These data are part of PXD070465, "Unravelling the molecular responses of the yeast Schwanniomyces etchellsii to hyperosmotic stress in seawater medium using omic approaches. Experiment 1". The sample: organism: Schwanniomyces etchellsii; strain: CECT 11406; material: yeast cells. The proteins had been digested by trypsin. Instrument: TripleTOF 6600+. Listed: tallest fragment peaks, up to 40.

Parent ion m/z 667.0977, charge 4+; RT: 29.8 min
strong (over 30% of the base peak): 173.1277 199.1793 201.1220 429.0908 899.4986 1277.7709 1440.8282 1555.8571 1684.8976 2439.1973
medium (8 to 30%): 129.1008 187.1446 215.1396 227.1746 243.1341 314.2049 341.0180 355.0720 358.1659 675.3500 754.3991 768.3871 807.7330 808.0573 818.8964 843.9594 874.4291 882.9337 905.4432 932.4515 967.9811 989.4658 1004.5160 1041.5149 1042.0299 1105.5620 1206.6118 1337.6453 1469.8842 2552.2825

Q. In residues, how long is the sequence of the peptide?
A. The peptide has 24 residues.

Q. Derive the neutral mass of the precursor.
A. The expression (m/z − 1.00728) × 4 evaluates to 2664.362 Da.

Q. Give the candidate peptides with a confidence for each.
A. {"IINDKFGIQEGLMTTVHSFTASQK": "confident"}

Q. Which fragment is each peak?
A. {"y1-H2O": 129.1008, "a2": 199.1793, "b2": 227.1746, "y7": 768.3871, "y15(2+)": 818.8964, "y16-NH3(2+)": 874.4291, "y16(2+)": 882.9337, "y8": 905.4432, "y18(2+)": 967.9811, "y9": 1004.5160, "y19(2+)": 1041.5149, "y10": 1105.5620, "y11": 1206.6118, "y12": 1337.6453, "y22": 2439.1973, "y23": 2552.2825}